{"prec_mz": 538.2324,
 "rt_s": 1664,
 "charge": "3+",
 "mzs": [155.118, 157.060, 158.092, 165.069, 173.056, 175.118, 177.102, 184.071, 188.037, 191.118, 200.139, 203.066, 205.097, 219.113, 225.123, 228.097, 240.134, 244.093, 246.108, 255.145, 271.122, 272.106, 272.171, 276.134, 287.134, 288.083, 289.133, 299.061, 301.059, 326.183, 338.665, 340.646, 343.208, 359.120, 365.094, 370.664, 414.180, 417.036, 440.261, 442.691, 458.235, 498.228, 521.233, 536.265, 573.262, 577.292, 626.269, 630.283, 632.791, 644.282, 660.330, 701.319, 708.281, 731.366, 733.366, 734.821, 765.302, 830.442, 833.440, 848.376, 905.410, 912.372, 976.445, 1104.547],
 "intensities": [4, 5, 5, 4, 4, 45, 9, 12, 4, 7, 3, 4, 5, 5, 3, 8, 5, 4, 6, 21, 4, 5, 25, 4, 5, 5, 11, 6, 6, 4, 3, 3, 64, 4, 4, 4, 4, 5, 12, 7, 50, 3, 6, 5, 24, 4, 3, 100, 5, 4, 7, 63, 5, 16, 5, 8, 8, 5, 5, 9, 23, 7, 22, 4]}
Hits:
- GSGM(ox)C(cam)KAGFAGDDAPR: confident, 99%
Modifications: oxidation on M4 and carbamidomethylation on C5; Elemental formula: C64H101N21O24S2; Theoretical neutral mass: 1611.6770 Da; Intensity explained: 78%; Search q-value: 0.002; Order not shown by the fragments: G1-S2, G3-M4
Ion assignments: 175.12: y1, 272.17: y2, 343.21: y3, 458.24: y4, 573.26: y5, 287.13: y5(2+), 630.28: y6, 701.32: y7, 905.41: y9, 976.45: y10, 1104.55: y11, 632.79: y12(2+), 734.82: y14(2+), 708.28: b7, 765.30: b8, 912.37: b9, 158.09: y1-NH3, 255.15: y2-NH3, 326.18: y3-NH3, 184.07: b3-H2O, 644.28: b7-CH4SO, 848.38: b9-CH4SO, 173.06: internal-GD, 177.10: internal-GF-CO, 191.12: internal-FA-CO, 200.14: internal-KA, 205.10: internal-GF, 219.11: internal-FA, 244.09: internal-AGD, 276.13: internal-AGF, 288.08: internal-GDD, 289.13: internal-C(cam)K, 359.12: internal-AGDD, 365.09: internal-GM(ox)C(cam)

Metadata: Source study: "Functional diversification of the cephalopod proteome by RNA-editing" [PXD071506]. Organisms in this study: Homo sapiens and Doryteuthis pealeii. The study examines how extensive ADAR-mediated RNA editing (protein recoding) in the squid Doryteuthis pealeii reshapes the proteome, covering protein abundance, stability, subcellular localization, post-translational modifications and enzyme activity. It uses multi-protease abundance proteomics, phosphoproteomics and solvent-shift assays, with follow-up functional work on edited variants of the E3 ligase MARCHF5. Cleaved with trypsin. Instrument used: Orbitrap Exploris 480. Fragmentation used: HCD.